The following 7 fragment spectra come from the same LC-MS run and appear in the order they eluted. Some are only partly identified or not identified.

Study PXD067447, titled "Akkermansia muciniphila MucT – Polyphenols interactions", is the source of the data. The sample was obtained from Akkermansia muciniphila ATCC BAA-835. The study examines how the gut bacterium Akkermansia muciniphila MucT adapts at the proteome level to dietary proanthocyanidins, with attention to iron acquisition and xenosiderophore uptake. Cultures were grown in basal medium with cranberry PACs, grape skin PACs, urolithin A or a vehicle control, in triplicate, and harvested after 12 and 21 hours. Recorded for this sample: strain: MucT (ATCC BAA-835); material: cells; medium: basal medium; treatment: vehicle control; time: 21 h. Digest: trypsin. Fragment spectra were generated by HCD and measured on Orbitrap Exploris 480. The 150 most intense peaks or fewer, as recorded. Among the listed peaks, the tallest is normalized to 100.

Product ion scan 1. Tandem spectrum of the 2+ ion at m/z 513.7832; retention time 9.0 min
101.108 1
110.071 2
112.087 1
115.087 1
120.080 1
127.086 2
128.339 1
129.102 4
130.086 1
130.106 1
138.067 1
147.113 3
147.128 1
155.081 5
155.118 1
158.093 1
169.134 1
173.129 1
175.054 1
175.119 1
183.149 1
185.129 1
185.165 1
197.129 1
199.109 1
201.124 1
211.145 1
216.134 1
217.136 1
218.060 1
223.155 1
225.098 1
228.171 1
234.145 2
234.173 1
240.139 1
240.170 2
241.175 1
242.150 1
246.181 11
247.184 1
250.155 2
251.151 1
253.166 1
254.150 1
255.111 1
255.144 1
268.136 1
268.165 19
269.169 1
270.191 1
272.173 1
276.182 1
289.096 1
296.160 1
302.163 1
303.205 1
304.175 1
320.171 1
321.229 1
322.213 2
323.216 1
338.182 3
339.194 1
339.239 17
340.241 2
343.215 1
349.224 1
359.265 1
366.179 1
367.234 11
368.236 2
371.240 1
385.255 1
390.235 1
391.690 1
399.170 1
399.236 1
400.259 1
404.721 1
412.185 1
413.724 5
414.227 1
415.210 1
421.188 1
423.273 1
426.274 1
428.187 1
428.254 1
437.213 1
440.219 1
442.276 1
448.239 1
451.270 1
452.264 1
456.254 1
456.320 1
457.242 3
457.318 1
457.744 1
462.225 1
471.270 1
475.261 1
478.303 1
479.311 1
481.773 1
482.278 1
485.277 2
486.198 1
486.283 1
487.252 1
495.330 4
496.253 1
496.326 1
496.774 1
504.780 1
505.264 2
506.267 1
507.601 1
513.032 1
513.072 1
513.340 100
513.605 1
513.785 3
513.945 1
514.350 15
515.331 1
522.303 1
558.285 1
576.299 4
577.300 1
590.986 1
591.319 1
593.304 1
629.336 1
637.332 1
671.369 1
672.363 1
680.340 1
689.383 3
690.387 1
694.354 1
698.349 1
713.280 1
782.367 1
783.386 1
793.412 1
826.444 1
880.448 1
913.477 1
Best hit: LSHIAN[Deamidated]GVSK
Probability: 0.99
Lower-ranked matches: none close
Formula: C44H75N13O15
Bond coverage: 9 of 9
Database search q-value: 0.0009
Species: Akkermansia muciniphila
Ions assigned: y1 = 147.11, y2 = 234.15, y4 = 390.24, y5 = 505.26, y6 = 576.30, y7 = 689.38, y8 = 826.44, y8(2+) = 413.72, y9 = 913.48, y9(2+) = 457.24, b2 = 201.12, b3 = 338.18, b4 = 451.27, b5 = 522.30, b6 = 637.33, b7 = 694.35, b8 = 793.41, b9 = 880.45, y1-H2O = 129.10, y1-NH3 = 130.09, y2-H2O = 216.13, y5-H2O = 487.25, y6-H2O = 558.29, y7-H2O = 671.37, y7-NH3 = 672.36, y8-H2O(2+) = 404.72, y9-H2O(2+) = 448.24, b3-H2O = 320.17, a2 = 173.13, a4 = 423.27, p-H2O(2+) = 504.78, p(2+) = 513.79, internal-HIAN[Deamidated] = 437.21, immonium K = 101.11, immonium H = 110.07, y1-H2O isotope = 130.11, y8(2+) isotope = 414.23, y9(2+) isotope = 457.74, y5 isotope = 506.27, y6 isotope = 577.30, y7 isotope = 690.39

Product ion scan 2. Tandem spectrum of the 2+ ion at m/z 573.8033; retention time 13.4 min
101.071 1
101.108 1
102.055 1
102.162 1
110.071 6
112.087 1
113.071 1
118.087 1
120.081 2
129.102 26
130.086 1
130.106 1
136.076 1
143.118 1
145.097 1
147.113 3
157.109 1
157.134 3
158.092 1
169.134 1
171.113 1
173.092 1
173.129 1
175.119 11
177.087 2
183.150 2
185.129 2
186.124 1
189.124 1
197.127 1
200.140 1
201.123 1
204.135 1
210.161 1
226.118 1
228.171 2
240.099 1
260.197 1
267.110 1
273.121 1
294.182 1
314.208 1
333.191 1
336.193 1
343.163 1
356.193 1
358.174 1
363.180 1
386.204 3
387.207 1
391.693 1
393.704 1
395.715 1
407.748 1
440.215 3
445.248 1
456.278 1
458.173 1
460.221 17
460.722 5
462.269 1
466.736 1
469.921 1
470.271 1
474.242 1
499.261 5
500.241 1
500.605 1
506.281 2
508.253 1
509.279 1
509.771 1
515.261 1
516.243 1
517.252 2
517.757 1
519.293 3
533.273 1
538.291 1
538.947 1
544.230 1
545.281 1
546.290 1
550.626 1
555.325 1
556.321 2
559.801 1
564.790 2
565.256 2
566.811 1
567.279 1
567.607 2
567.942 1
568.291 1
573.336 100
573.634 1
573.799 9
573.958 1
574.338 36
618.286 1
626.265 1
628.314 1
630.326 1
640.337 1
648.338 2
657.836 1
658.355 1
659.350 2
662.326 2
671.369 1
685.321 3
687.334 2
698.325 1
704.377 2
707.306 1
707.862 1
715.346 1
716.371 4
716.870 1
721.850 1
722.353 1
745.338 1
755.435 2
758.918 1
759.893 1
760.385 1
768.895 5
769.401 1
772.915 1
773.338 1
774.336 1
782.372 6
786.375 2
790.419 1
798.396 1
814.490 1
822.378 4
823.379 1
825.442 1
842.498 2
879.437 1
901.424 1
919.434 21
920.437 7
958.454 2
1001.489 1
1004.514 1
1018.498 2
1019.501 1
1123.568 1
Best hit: KVPC[Propionamide]EGPAFK
Probability: 0.90
Lower-ranked matches: none close
Formula: C52H83N13O14S
Bond coverage: 9 of 9
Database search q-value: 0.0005
Species: Akkermansia muciniphila
Ions assigned: y1 = 147.11, y2 = 294.18, y4 = 462.27, y5 = 519.29, y6 = 648.34, y7 = 822.38, y8 = 919.43, y8(2+) = 460.22, y9 = 1018.50, b2 = 228.17, b4 = 499.26, b5 = 628.31, b6 = 685.32, b7 = 782.37, b7(2+) = 391.69, y1-H2O = 129.10, y1-NH3 = 130.09, y4-NH3 = 445.25, y6-H2O = 630.33, y8-H2O = 901.42, y9-NH3 = 1001.49, b2-H2O = 210.16, a1 = 101.11, p-H2O(2+) = 564.79, p(2+) = 573.80, internal-GPA = 226.12, internal-PC[Propionamide]EG = 458.17, internal-PC[Propionamide]EGPA = 626.27, immonium E = 102.06, immonium F = 120.08, y1-H2O isotope = 130.11, y8(2+) isotope = 460.72, y7 isotope = 823.38, y8 isotope = 920.44, y9 isotope = 1019.50

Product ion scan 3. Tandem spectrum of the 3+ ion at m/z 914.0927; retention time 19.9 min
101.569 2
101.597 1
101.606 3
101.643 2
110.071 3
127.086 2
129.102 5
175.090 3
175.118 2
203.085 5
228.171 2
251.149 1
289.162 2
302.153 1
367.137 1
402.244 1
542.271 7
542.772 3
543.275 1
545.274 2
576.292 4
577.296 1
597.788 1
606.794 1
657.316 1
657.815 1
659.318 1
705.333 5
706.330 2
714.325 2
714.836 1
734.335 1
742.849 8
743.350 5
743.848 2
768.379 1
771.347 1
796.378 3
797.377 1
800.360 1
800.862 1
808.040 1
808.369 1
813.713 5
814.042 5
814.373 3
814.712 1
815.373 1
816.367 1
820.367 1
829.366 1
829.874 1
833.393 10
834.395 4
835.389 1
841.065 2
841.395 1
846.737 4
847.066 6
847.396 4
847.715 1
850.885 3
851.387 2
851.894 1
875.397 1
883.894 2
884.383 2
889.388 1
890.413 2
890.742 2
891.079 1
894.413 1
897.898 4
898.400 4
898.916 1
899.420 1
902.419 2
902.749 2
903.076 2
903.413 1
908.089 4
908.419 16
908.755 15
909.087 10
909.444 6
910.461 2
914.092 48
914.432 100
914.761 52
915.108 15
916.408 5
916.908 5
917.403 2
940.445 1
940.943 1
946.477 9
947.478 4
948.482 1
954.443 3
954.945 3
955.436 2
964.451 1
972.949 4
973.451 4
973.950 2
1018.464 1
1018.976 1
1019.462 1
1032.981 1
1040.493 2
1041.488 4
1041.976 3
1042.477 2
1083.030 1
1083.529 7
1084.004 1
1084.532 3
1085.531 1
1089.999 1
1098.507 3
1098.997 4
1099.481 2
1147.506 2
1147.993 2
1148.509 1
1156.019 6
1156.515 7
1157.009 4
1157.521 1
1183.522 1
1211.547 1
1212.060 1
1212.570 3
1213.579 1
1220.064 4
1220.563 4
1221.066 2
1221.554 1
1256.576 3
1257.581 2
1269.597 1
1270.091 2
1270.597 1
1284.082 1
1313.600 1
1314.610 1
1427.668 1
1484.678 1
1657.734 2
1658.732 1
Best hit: AMVKDNHLMTDGNTEHLQEC[Propionamide]INR
Probability: 0.90
Lower-ranked matches: none close
Formula: C111H182N36O39S3
Bond coverage: 22 of 22
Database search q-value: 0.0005
Species: Akkermansia muciniphila
Ions assigned: y1 = 175.12, y2 = 289.16, y3 = 402.24, y4 = 576.29, y5 = 705.33, y6 = 833.39, y7 = 946.48, y8 = 1083.53, y8(2+) = 542.27, y9 = 1212.57, y9(2+) = 606.79, y10(2+) = 657.32, y12 = 1484.68, y12(2+) = 742.85, y13(2+) = 800.36, y14(2+) = 850.89, y15(2+) = 916.41, y16(2+) = 972.95, y17(2+) = 1041.49, y18(2+) = 1098.51, y19(2+) = 1156.02, y20(2+) = 1220.06, y20(3+) = 813.71, y21(2+) = 1269.60, y21(3+) = 846.74, y22(3+) = 890.41, b2 = 203.09, b3 = 302.15, b5 = 545.27, b6 = 659.32, b7 = 796.38, b9 = 1040.49, b11 = 1256.58, b12 = 1313.60, b13(2+) = 714.33, b15 = 1657.73, b15(2+) = 829.37, b16(2+) = 897.90, b17(2+) = 954.44, b18(2+) = 1018.46, y6-NH3 = 816.37, y9-H2O(2+) = 597.79, y12-NH3(2+) = 734.34, y18-NH3(2+) = 1090.00, y19-NH3(2+) = 1147.51, y20-NH3(2+) = 1211.55, b15-H2O(2+) = 820.37, b16-NH3(2+) = 889.39, a2 = 175.09, a7 = 768.38, p-H2O(3+) = 908.09, p-NH3(3+) = 908.42, p(3+) = 914.09, internal-VK = 228.17, internal-HL = 251.15, internal-DNH = 367.14, immonium H = 110.07, y8(2+) isotope = 542.77, y8(2+) 2nd isotope = 543.28, y4 isotope = 577.30, y10(2+) isotope = 657.82, y5 isotope = 706.33, y12(2+) isotope = 743.35, y12(2+) 2nd isotope = 743.85, b7 isotope = 797.38, y13(2+) isotope = 800.86, y20(3+) isotope = 814.04, y20(3+) 2nd isotope = 814.37, y20(3+) 3rd isotope = 814.71, b15(2+) isotope = 829.87, y6 isotope = 834.40, y21(3+) isotope = 847.07, y21(3+) 2nd isotope = 847.40, y14(2+) isotope = 851.39, y14(2+) 2nd isotope = 851.89, y22(3+) isotope = 890.74, y22(3+) 2nd isotope = 891.08, b16(2+) isotope = 898.40, p-NH3(3+) isotope = 908.76, p-NH3(3+) 2nd isotope = 909.09, p(3+) isotope = 914.43, p(3+) 2nd isotope = 914.76, y15(2+) isotope = 916.91, y15(2+) 2nd isotope = 917.40, y7 isotope = 947.48, y7 2nd isotope = 948.48, b17(2+) isotope = 954.95, y16(2+) isotope = 973.45, y16(2+) 2nd isotope = 973.95, y8 isotope = 1084.53, y8 2nd isotope = 1085.53, y19(2+) isotope = 1156.52, y19(2+) 2nd isotope = 1157.01, y9 isotope = 1213.58, y20(2+) isotope = 1220.56, y20(2+) 2nd isotope = 1221.07, b11 isotope = 1257.58, y21(2+) isotope = 1270.09, y21(2+) 2nd isotope = 1270.60, b12 isotope = 1314.61, b15 isotope = 1658.73

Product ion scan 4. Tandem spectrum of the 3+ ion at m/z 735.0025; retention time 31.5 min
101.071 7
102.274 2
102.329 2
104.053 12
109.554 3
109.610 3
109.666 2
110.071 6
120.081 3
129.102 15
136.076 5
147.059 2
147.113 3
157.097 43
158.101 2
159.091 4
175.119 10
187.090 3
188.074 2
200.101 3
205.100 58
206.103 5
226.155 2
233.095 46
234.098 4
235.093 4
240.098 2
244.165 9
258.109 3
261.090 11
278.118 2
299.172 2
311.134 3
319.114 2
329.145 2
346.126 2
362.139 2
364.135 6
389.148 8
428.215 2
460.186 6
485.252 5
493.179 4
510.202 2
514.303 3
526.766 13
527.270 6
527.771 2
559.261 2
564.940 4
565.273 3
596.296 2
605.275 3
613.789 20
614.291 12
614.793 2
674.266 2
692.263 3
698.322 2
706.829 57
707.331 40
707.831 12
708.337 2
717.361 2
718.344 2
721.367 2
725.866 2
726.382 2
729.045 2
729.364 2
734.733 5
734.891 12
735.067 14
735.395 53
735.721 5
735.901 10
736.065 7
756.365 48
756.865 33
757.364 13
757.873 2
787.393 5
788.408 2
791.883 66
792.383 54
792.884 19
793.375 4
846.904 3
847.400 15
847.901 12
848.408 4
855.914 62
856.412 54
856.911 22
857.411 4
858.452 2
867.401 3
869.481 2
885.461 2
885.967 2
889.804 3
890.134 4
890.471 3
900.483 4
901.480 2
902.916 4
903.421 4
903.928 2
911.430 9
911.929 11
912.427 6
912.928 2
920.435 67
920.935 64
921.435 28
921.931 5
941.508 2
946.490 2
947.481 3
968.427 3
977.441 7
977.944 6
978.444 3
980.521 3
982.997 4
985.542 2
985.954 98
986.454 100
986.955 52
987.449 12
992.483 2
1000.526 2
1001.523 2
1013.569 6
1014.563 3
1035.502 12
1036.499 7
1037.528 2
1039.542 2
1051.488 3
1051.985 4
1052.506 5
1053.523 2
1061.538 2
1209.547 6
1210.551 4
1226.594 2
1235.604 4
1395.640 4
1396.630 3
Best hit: TMMEQAVWC[Propionamide]PANREYFR
Probability: 0.90
Lower-ranked matches: none close
Formula: C96H143N27O27S3
Bond coverage: 10 of 16
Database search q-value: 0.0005
Species: Akkermansia muciniphila
Ions assigned: y1 = 175.12, y3 = 485.25, y8(2+) = 526.77, y9(2+) = 613.79, y10(2+) = 706.83, y11(2+) = 756.37, y12(2+) = 791.88, y13(2+) = 855.91, y14(2+) = 920.44, y15(2+) = 985.95, b2 = 233.10, b3 = 364.14, b4 = 493.18, y8-NH3 = 1035.50, y9-NH3 = 1209.55, y9-NH3(2+) = 605.28, y10-NH3 = 1395.64, y10-NH3(2+) = 698.32, y13-H2O(2+) = 846.90, y13-NH3(2+) = 847.40, y14-H2O(2+) = 911.43, y14-NH3(2+) = 911.93, b3-H2O = 346.13, b6-H2O = 674.27, a2 = 205.10, internal-QA = 200.10, internal-EQ-H2O = 240.10, internal-EQ = 258.11, internal-ME = 261.09, internal-QAV = 299.17, internal-EQA-H2O = 311.13, internal-EQA = 329.15, internal-MEQ = 389.15, internal-EQAV = 428.22, internal-MEQA = 460.19, immonium Q = 101.07, immonium M = 104.05, immonium F = 120.08, immonium Y = 136.08, immonium W = 159.09, a2 isotope = 206.10, b2 isotope = 234.10, y8(2+) isotope = 527.27, y8(2+) 2nd isotope = 527.77, y9(2+) isotope = 614.29, y9(2+) 2nd isotope = 614.79, y10(2+) isotope = 707.33, y10(2+) 2nd isotope = 707.83, y10(2+) 3rd isotope = 708.34, y11(2+) isotope = 756.87, y11(2+) 2nd isotope = 757.36, y12(2+) isotope = 792.38, y12(2+) 2nd isotope = 792.88, y13-NH3(2+) isotope = 847.90, y13-NH3(2+) 2nd isotope = 848.41, y13(2+) isotope = 856.41, y13(2+) 2nd isotope = 856.91, y13(2+) 3rd isotope = 857.41, y14-NH3(2+) isotope = 912.43, y14-NH3(2+) 2nd isotope = 912.93, y14(2+) isotope = 920.94, y14(2+) 2nd isotope = 921.44, y14(2+) 3rd isotope = 921.93, y15(2+) isotope = 986.45, y15(2+) 2nd isotope = 986.96, y15(2+) 3rd isotope = 987.45, y8-NH3 isotope = 1036.50, y9-NH3 isotope = 1210.55

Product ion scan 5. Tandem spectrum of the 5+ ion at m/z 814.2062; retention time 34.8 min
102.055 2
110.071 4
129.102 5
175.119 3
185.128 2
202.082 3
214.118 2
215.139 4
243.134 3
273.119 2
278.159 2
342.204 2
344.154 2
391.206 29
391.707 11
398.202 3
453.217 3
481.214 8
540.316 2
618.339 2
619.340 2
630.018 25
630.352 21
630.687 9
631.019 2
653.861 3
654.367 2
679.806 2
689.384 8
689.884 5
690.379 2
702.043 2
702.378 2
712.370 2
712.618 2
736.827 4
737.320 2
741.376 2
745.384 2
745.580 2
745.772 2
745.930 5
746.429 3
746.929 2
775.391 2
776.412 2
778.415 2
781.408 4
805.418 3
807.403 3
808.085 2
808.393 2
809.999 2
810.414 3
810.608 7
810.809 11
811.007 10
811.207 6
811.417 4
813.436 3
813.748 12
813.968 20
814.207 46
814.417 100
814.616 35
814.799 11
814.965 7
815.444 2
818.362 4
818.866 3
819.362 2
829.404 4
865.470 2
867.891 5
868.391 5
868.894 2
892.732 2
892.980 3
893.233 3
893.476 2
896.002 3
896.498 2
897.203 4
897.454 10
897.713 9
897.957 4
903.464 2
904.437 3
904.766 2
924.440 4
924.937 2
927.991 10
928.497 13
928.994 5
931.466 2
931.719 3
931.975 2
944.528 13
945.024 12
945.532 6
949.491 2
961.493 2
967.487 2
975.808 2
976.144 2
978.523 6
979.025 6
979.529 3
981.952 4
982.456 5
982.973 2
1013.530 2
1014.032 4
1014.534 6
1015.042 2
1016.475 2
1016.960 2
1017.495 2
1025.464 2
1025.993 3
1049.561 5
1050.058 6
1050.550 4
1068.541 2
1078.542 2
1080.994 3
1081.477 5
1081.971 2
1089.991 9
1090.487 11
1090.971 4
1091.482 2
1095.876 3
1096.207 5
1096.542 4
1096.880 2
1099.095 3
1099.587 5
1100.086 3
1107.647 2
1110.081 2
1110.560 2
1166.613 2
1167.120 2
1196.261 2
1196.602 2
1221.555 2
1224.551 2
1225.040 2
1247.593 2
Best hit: NSAAHPDTAAGLDHNYVLDSEPGDKIAAILLDPESRHR selected as M+1
Probability: 0.99
Lower-ranked matches: none close
Formula: C174H273N53O60
Bond coverage: 22 of 37
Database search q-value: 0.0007
Species: Akkermansia muciniphila
Ions assigned: y1 = 175.12, y4(2+) = 278.16, y6 = 781.41, y6(2+) = 391.21, y10(2+) = 618.34, y11(2+) = 653.86, y12(2+) = 689.38, y13(2+) = 745.93, y14(3+) = 540.32, y16(2+) = 896.00, y17(2+) = 944.53, y17(3+) = 630.02, y19(3+) = 702.04, y20(2+) = 1110.08, y21(2+) = 1166.61, y23(3+) = 865.47, y24(3+) = 903.46, b2 = 202.08, b3 = 273.12, b4 = 344.15, b5 = 481.21, b13 = 1221.56, b14(2+) = 679.81, b15(2+) = 736.83, b16(2+) = 818.36, b17(2+) = 867.89, b18(2+) = 924.44, b19(2+) = 981.95, b20(2+) = 1025.46, b21(2+) = 1089.99, b24(2+) = 1224.55, b32(3+) = 1095.88, b20-H2O(2+) = 1016.48, b20-NH3(2+) = 1016.96, b21-H2O(2+) = 1080.99, b21-NH3(2+) = 1081.48, a5 = 453.22, p-H2O(5+) = 810.41, p-NH3(5+) = 810.61, internal-IA = 185.13, internal-LLD = 342.20, internal-PGDK = 398.20, immonium E = 102.06, immonium H = 110.07, y6(2+) isotope = 391.71, y17(3+) isotope = 630.35, y17(3+) 2nd isotope = 630.69, y17(3+) 3rd isotope = 631.02, y11(2+) isotope = 654.37, y12(2+) isotope = 689.88, y19(3+) isotope = 702.38, y13(2+) isotope = 746.43, y13(2+) 2nd isotope = 746.93, p-NH3(5+) isotope = 810.81, p-NH3(5+) 2nd isotope = 811.01, p-NH3(5+) 3rd isotope = 811.21, b16(2+) isotope = 818.87, b16(2+) 2nd isotope = 819.36, b17(2+) isotope = 868.39, b17(2+) 2nd isotope = 868.89, y16(2+) isotope = 896.50, b18(2+) isotope = 924.94, y17(2+) isotope = 945.02, y17(2+) 2nd isotope = 945.53, b19(2+) isotope = 982.46, b21-NH3(2+) isotope = 1081.97, b21(2+) isotope = 1090.49, b32(3+) isotope = 1096.21, b32(3+) 2nd isotope = 1096.54, b32(3+) 3rd isotope = 1096.88, y21(2+) isotope = 1167.12

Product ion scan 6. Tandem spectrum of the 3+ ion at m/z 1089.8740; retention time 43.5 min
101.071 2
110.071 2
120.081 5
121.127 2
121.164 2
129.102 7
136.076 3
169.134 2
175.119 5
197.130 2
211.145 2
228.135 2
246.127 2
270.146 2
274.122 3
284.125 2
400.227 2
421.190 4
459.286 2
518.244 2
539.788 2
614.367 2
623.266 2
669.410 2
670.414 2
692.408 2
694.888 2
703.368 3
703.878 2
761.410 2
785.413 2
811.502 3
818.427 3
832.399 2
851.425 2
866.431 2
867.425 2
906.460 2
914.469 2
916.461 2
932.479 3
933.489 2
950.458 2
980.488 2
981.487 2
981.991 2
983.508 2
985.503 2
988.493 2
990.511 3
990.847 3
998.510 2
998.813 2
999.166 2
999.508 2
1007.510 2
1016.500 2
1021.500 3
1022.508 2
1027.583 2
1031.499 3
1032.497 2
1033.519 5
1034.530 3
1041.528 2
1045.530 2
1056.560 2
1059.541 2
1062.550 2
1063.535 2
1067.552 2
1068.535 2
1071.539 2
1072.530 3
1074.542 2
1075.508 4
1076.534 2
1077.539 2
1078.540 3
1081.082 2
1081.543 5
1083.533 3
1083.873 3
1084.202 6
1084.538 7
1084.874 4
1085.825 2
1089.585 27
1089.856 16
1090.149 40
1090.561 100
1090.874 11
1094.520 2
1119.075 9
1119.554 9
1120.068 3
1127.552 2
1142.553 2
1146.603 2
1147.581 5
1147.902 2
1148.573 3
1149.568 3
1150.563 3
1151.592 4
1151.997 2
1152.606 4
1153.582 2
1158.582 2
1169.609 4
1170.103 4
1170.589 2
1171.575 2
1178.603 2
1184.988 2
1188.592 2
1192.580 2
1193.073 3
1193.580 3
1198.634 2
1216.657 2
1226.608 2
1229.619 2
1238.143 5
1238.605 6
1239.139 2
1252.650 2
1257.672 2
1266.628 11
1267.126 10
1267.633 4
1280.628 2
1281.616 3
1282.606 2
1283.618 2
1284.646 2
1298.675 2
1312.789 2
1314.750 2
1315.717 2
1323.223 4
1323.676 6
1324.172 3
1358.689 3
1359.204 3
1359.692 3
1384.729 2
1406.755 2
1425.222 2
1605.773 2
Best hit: C[Propionamide]VFMAIGHTPNTSFLGDLVDRDDAGYIIR
Probability: 0.40
Lower-ranked matches: none close
Ions assigned: y1 = 175.12, y6 = 692.41, y9(2+) = 539.79, y12(2+) = 703.37, y20(2+) = 1119.08, y21(2+) = 1169.61, y23(2+) = 1266.63, y25(2+) = 1358.69, b2 = 274.12, b3 = 421.19, b5 = 623.27, b9 = 1031.50, b18(2+) = 988.49, y22-NH3(2+) = 1229.62, a2 = 246.13, immonium H = 110.07, immonium F = 120.08, immonium Y = 136.08, b9 isotope = 1032.50, y21(2+) isotope = 1170.10, y23(2+) isotope = 1267.13, y23(2+) 2nd isotope = 1267.63

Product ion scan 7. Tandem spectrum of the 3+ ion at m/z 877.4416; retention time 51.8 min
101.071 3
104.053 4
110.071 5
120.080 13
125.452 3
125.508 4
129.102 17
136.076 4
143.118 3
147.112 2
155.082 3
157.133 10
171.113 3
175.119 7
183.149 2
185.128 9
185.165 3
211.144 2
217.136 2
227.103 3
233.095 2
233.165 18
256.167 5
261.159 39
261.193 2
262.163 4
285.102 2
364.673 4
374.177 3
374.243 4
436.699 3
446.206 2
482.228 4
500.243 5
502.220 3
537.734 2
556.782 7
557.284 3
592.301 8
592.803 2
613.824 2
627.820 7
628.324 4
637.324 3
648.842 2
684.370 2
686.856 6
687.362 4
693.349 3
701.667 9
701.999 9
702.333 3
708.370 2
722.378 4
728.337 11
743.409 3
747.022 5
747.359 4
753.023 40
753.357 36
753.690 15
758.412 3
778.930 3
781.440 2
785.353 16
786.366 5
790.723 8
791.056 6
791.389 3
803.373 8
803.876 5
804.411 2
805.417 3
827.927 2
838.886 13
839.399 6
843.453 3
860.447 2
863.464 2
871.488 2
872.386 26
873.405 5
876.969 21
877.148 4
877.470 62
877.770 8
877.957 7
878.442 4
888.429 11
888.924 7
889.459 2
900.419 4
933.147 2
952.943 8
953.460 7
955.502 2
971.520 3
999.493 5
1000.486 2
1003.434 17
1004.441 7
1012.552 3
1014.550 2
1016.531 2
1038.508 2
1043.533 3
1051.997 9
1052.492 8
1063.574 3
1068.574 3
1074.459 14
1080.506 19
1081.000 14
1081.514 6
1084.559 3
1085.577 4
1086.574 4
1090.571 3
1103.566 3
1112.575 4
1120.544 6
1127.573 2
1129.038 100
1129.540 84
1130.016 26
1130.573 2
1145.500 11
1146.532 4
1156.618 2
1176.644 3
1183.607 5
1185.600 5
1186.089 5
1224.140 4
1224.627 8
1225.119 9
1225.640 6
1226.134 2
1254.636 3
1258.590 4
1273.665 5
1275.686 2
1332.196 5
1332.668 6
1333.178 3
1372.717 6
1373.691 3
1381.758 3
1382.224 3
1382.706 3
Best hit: LFIPGPTEVAPEVLAAMSGPMMGHR plus a sodium ion in place of a proton (+21.982 Da), site not determined
Probability: 0.90
Lower-ranked matches: none close
Species: Akkermansia muciniphila
Ions assigned: y1 = 175.12, y4 = 500.24, y6 = 728.34, y6(2+) = 364.67, y7 = 785.35, y8 = 872.39, y8(2+) = 436.70, y9 = 1003.43, y9(2+) = 502.22, y10 = 1074.46, y10(2+) = 537.73, y11 = 1145.50, y12 = 1258.59, y15(2+) = 803.37, y16(2+) = 838.89, y17(2+) = 888.43, y18(2+) = 952.94, y20(2+) = 1052.00, y21(2+) = 1080.51, y22(2+) = 1129.04, y22(3+) = 753.02, y23(2+) = 1185.60, y23(3+) = 790.72, b2 = 261.16, b3 = 374.24, b12 = 1273.67, b13 = 1372.72, y4-H2O = 482.23, y22-NH3(2+) = 1120.54, a2 = 233.17, internal-VA-CO = 143.12, internal-PG = 155.08, internal-LA-CO = 157.13, internal-VA = 171.11, internal-IP-CO = 183.15, internal-LA = 185.13, internal-IP = 211.14, internal-LAA = 256.17, immonium M = 104.05, immonium H = 110.07, immonium F = 120.08, b2 isotope = 262.16, y22(3+) isotope = 753.36, y22(3+) 2nd isotope = 753.69, y23(3+) isotope = 791.06, y23(3+) 2nd isotope = 791.39, y15(2+) isotope = 803.88, y17(2+) isotope = 888.92, y9 isotope = 1004.44, y20(2+) isotope = 1052.49, y21(2+) isotope = 1081.00, y22(2+) isotope = 1129.54